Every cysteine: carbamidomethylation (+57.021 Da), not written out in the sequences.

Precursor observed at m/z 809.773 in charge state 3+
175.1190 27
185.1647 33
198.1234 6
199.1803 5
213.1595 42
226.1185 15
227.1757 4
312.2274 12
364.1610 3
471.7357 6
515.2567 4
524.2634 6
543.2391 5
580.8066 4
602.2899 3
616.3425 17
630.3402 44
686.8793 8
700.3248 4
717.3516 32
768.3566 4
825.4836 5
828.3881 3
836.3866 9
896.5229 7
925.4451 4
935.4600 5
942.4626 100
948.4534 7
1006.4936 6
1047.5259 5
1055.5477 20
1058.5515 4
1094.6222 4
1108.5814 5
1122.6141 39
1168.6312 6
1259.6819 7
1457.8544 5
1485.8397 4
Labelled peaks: y1 = 175.1190, a2 = 185.1647, PQ-CO internal = 198.1234, II-CO internal = 199.1803, b2 = 213.1595, PQ internal = 226.1185, II internal = 227.1757, b3 = 312.2274, PEH internal = 364.1610, y8^2 = 471.7357, PTQTD internal = 543.2391, y5-H2O = 602.2899, b11^2 = 630.3402, b12^2 = 686.8793, y6-NH3 = 700.3248, y6 = 717.3516, b7 = 825.4836, y7-NH3 = 828.3881, b8 = 896.5229, y8-NH3 = 925.4451, y8 = 942.4626, y9 = 1055.5477, y18^2 = 1058.5515, a10 = 1094.6222, b10 = 1122.6141, y10 = 1168.6312, b11 = 1259.6819, a13 = 1457.8544, b13 = 1485.8397
Potential peptides:
1. VLVLEDRAPEHIIPQPTQTDR (99%)
Modifications: none | Chemical formula: C106H175N31O34 | Calculated monoisotopic mass: 2426.2918 Da | Backbone bonds with an ion: 10 of 20 | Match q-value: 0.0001 | From protein: Microtubule-associated protein 1A (Map1a, Q9QYR6) | Residues: 1479-1499 | Species: Mus musculus | Observed mass: 2426.297 Da

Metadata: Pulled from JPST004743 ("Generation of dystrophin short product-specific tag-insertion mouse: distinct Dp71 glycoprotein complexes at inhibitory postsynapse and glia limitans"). The sample derives from Mus musculus. The peptides come from proteins digested with trypsin. Fragmentation was carried out by HCD, with Q Exactive as the instrument.